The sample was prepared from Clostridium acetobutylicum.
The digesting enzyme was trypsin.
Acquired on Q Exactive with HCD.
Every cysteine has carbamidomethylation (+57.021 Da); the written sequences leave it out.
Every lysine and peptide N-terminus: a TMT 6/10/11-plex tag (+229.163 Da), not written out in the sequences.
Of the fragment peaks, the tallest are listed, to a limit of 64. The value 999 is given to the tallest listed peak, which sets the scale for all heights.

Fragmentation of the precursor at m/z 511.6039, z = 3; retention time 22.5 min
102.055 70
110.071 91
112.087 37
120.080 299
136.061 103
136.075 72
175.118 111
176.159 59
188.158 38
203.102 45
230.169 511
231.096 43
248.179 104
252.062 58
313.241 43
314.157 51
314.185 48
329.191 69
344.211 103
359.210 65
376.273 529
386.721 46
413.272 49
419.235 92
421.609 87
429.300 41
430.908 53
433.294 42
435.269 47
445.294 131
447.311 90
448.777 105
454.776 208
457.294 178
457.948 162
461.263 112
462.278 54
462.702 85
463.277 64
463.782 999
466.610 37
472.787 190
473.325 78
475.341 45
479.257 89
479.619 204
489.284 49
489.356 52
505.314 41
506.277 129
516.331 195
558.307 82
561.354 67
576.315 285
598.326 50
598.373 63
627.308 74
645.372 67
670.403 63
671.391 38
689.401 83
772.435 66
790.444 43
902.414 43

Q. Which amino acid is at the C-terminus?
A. The residue is lysine (K).

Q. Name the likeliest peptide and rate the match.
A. TSASITEAS[+79.9663]K
Conf.: almost certain, 99%

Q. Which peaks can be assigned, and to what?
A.
102.055 → imm(E)
230.169 → tag ion
376.273 → y1
445.294 → y2-H3PO4
489.284 → b3
516.331 → y3-H3PO4
558.307 → b4-H2O
576.315 → b4
645.372 → y4-H3PO4
671.391 → b5-H2O
689.401 → b5
772.435 → b6-H2O
790.444 → b6